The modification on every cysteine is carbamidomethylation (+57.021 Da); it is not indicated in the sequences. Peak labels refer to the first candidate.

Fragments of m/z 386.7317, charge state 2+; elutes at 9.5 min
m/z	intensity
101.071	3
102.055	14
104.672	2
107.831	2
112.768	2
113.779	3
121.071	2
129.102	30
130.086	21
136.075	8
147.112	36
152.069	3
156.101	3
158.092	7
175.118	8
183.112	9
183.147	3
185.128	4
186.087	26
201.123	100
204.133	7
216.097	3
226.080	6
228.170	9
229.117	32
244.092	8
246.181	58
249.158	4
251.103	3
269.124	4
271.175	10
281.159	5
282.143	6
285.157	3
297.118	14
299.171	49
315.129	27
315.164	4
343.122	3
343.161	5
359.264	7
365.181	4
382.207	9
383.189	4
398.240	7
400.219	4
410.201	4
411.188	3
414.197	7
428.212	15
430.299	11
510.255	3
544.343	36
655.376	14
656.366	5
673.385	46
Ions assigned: {"147.112": "y1+ +K", "246.181": "y2+ +V", "359.264": "y3+ +I", "430.299": "y4+ +A", "544.343": "y5+ +N", "673.385": "y6+ +E", "229.117": "b2+ +VE", "343.161": "b3+ +N", "414.197": "b4+ +A", "129.102": "y1-H2O+", "130.086": "y1-NH3+", "228.170": "y2-H2O+", "655.376": "y6-H2O+", "510.255": "b5-NH3+", "201.123": "a2+", "315.164": "a3+", "158.092": "internal NA-CO", "185.128": "internal AI", "186.087": "internal NA", "216.097": "internal EN-CO", "226.080": "internal EN-H2O", "244.092": "internal EN", "297.118": "internal ENA-H2O", "299.171": "internal NAI", "315.129": "internal ENA", "398.240": "internal NAIV", "428.212": "internal ENAI", "102.055": "imm E"}
Candidates, best first:
1. VENAIVK: very strong, 99%
Calculated mass: 771.4491 Da; Measured neutral mass: 771.449 Da; Order not shown by the fragments: none

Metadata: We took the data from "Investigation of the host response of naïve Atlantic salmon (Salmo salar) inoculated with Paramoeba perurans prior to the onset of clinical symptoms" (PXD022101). The sample was prepared from Salmo salar. Sample details: material: blood serum. The digestion used trypsin. Which instrument and fragmentation? Q Exactive and HCD.